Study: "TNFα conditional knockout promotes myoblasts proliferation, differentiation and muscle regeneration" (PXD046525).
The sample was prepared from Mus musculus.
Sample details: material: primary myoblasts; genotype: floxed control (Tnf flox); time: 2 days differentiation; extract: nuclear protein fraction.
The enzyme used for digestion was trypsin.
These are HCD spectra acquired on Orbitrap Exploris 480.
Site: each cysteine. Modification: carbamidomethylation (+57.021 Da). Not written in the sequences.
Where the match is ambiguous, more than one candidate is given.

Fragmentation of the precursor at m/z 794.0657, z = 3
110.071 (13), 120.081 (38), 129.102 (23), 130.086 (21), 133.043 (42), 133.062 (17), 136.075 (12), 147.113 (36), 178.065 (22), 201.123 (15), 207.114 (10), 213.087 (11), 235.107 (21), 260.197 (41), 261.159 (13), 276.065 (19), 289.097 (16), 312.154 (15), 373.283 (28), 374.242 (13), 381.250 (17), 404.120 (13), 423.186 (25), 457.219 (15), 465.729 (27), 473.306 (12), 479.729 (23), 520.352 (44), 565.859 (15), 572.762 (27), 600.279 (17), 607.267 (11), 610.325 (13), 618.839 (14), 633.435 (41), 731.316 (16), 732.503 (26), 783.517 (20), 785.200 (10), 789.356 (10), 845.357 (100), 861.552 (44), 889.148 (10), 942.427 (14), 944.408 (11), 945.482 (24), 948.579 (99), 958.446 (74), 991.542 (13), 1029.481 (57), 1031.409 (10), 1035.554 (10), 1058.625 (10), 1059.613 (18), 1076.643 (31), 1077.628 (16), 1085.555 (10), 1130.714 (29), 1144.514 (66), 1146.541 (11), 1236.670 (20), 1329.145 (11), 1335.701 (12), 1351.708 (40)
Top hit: LSFHDMNLADCQSEVLFLLK
P(correct): 99%
PTMs: only the fixed ones
Elemental formula: C106H166N26O32S2
Error: +6.3 ppm
Explained intensity: 73%
Organism: Mus musculus
Observed mass: 2379.175 Da
Fragment assignments: 147.113 [y1], 260.197 [y2], 373.283 [y3], 520.352 [y4], 633.435 [y5], 732.503 [y6], 861.552 [y7], 948.579 [y8], 1076.643 [y9], 1236.670 [y10], 618.839 [y10++], 1351.708 [y11], 201.123 [b2], 600.279 [b5], 731.316 [b6], 845.357 [b7], 423.186 [b7++], 958.446 [b8], 479.729 [b8++], 1029.481 [b9], 1144.514 [b10], 572.762 [b10++], 129.102 [y1-H2O], 130.086 [y1-NH3], 1058.625 [y9-H2O], 1059.613 [y9-NH3], 610.325 [y10-NH3++], 207.114 [int SF-CO], 235.107 [int SF], 261.159 [int LF], 276.065 [int DC], 289.097 [int CQ], 110.071 [immonium H], 120.081 [immonium F], 133.043 [immonium C(cam)]